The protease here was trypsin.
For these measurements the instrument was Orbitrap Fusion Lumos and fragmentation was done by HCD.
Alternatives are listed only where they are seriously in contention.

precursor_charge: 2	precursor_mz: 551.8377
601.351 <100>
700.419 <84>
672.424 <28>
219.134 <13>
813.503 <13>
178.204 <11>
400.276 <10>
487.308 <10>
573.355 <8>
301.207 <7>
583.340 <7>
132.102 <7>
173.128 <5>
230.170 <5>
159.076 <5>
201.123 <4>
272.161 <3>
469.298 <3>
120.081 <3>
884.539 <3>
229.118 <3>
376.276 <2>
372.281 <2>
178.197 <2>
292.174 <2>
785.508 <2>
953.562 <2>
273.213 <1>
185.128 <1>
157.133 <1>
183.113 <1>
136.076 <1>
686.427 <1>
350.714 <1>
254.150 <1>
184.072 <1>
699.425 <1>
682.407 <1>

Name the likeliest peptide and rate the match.
[TMT6plex]-AVSNVIASL 99%

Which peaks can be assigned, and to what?
601.351 = b4 | 700.419 = b5 | 672.424 = a5 | 219.134 = y2 | 813.503 = b6 | 400.276 = b2 | 487.308 = b3 | 573.355 = a4 | 301.207 = b1 | 583.340 = b4-18 | 132.102 = y1 | 230.170 = tag ion | 159.076 = int AS | 201.123 = y2-18 | 272.161 = y3-18 | 469.298 = b3-18 | 884.539 = b7 | 372.281 = a2 | 785.508 = a6 | 953.562 = b8-18 | 273.213 = a1 | 185.128 = int IA | 157.133 = int IA-28 | 682.407 = b5-18

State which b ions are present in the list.
b1, b2, b3, b4, b5, b6 and b7.

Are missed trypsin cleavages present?
The peptide contains none.